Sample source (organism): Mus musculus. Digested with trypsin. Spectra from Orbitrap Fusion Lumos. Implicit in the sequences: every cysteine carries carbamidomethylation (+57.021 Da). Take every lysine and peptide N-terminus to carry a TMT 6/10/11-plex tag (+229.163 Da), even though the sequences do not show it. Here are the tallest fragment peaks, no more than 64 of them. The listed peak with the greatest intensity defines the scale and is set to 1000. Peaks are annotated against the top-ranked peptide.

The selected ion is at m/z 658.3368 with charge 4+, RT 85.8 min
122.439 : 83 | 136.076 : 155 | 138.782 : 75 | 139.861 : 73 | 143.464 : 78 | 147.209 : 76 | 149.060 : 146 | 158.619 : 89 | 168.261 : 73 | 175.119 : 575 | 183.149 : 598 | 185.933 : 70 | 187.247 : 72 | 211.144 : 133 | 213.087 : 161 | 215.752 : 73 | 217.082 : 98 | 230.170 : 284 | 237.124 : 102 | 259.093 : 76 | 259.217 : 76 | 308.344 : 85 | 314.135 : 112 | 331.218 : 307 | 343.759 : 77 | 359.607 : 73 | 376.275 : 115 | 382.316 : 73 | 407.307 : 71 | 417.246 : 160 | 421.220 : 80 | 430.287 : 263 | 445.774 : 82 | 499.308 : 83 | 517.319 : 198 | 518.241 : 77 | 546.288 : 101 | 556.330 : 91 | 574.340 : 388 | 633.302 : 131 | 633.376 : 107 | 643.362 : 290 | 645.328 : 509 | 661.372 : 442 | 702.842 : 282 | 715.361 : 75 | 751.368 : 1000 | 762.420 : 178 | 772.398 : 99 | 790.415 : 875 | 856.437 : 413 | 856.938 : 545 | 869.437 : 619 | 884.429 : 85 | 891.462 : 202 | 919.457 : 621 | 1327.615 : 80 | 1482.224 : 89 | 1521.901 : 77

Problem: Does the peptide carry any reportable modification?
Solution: None to report.

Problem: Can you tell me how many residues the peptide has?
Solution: The peptide has 21 residues.

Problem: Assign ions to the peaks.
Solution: 175.119 y1 +R, 417.246 y3 +LE, 546.288 y4 +E, 869.437 y7 +PPE, 645.328 y10^2 +TYR, 702.842 y11^2 +D, 751.368 y12^2 +P, 856.437 y14^2 +PL, 331.218 b1 +T, 430.287 b2 +V, 517.319 b3 +S, 574.340 b4 +G, 661.372 b5 +S, 790.415 b6 +E, 919.457 b7 +E, 499.308 b3-H2O, 556.330 b4-H2O, 643.362 b5-H2O, 633.376 a5, 762.420 a6, 891.462 a7, 183.149 PL-CO internal, 211.144 PL internal, 213.087 PD internal, 217.082 SE internal, 259.093 EE internal, 314.135 PDT internal, 421.220 TYR internal, 633.302 PDTYR internal, 136.076 imm(Y), 230.170 cleaved tag, 856.938 y14^2+i

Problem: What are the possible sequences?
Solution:
* TVSGSEEPLPDTYRPPEELER (99%)